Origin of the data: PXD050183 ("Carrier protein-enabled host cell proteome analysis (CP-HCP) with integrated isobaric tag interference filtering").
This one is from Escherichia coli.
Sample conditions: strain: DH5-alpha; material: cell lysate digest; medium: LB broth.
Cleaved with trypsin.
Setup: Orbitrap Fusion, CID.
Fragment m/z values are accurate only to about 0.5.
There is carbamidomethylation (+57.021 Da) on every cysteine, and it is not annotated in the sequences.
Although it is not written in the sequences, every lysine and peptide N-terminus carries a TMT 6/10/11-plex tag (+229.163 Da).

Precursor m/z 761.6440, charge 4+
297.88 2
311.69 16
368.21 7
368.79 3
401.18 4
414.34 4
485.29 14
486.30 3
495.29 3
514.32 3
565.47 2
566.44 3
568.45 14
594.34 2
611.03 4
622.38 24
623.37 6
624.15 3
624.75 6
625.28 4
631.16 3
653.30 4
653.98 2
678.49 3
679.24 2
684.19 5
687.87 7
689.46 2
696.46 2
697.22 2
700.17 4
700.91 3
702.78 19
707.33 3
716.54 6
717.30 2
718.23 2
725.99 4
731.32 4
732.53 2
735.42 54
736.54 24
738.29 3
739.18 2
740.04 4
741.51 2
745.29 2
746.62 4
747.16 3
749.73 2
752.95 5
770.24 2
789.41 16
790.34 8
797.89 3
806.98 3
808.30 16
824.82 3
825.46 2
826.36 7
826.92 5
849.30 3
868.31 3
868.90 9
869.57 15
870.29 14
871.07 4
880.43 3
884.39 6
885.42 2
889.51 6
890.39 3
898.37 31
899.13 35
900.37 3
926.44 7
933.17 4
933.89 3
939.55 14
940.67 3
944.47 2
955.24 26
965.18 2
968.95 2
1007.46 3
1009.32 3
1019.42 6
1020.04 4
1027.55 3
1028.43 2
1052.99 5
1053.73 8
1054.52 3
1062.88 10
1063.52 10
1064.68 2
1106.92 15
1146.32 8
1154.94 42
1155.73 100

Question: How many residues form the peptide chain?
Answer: The peptide is 25 residues long.

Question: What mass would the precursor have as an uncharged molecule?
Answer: 3042.547 Da, the result of (m/z minus 1.00728) times 4.

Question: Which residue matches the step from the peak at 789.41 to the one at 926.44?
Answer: Spacing 137.03 -> histidine (H), residue mass 137.06.

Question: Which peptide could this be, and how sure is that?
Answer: IAAHIPSSEIGSGYFQETHPQELFR
Confidence in the match: 0.99

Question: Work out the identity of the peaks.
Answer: 311.69 is b4(2+); 414.34 is b2; 485.29 is b3; 486.30 is b3 13C; 568.45 is b9(2+); 622.38 is b4; 623.37 is b4 13C; 735.42 is b5; 736.54 is b5 13C; 789.41 is y6; 790.34 is y6 13C; 808.30 is y21(3+); 870.29 is y14(2+); 898.37 is y15(2+); 926.44 is y7; 955.24 is y16(2+); 1027.55 is y8; 1028.43 is y8 13C; 1062.88 is y18(2+); 1106.92 is y19(2+); 1146.32 is y20-18(2+) or y20-17(2+); 1154.94 is y20(2+)

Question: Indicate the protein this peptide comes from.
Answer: Pyruvate dehydrogenase [ubiquinone] (poxB, P07003), residues 98 to 122.

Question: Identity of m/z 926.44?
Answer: The ion y7 gives the peak at m/z 926.44; it corresponds to the last 7 residues (HPQELFR), charge 1+.

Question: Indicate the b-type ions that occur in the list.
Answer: b2, b3, b4, b5 and b9.

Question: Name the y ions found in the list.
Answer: y6, y7, y8, y14, y15, y16, y18, y19, y20 and y21.